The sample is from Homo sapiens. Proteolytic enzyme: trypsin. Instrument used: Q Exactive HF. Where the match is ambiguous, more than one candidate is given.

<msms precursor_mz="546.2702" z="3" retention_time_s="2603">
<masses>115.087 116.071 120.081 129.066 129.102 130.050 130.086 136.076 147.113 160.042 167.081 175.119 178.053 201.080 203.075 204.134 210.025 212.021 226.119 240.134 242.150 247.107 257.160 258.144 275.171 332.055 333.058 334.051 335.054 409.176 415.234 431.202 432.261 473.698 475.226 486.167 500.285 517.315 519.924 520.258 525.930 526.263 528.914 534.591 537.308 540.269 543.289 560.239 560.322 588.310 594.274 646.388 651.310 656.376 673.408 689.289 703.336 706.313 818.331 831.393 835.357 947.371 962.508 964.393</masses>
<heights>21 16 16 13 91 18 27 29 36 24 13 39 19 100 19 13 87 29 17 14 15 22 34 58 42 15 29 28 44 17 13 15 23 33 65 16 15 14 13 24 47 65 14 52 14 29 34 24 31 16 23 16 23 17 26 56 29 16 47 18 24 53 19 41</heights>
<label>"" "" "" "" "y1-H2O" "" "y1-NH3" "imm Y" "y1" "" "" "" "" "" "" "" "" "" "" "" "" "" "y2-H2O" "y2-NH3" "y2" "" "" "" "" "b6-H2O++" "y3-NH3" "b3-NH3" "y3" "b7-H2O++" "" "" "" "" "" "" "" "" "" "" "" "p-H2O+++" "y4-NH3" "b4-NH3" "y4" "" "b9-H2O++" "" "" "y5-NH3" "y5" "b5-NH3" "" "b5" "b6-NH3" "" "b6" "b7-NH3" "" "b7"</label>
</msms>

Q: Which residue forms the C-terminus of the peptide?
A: Lysine, symbol K.

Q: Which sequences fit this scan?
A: QYREEEELQR[+0.9840]QK (90%)